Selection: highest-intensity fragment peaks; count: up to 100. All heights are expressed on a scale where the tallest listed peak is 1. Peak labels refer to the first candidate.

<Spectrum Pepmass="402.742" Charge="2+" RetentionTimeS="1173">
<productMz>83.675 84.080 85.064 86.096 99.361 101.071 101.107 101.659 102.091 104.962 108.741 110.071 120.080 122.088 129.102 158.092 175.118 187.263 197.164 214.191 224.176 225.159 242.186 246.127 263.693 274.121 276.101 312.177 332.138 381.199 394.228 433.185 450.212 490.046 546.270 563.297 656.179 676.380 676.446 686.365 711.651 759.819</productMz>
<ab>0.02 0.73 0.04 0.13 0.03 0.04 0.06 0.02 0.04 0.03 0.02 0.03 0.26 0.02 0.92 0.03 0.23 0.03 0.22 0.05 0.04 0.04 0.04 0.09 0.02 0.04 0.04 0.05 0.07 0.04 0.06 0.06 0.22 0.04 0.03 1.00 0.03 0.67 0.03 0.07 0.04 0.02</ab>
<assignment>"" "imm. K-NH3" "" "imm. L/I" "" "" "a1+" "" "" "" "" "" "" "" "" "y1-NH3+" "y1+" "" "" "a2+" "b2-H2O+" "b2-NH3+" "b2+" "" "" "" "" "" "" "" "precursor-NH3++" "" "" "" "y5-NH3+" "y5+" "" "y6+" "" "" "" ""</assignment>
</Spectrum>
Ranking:
  KLMTVGR (prob. 0.95)
Formula: C34H65N11O9S; Theoretical neutral mass: 803.4687 Da; Matched intensity: 55%; Bonds covered: 3 of 6; Protein match: Transposase for insertion sequence element IS21-like C-terminal domain-containing protein (CTI16_11410, A0AAJ3RFN1); Taxon: Prevotella intermedia; Precursor neutral mass: 803.469 Da

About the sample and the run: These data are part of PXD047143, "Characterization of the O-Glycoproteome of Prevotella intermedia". The specimen is from Prevotella intermedia ATCC 25611 = DSM 20706. Conditions of this sample: strain: ATCC 25611. Enzymatic digestion was performed using trypsin. Mass spectrometer: Orbitrap Fusion Lumos.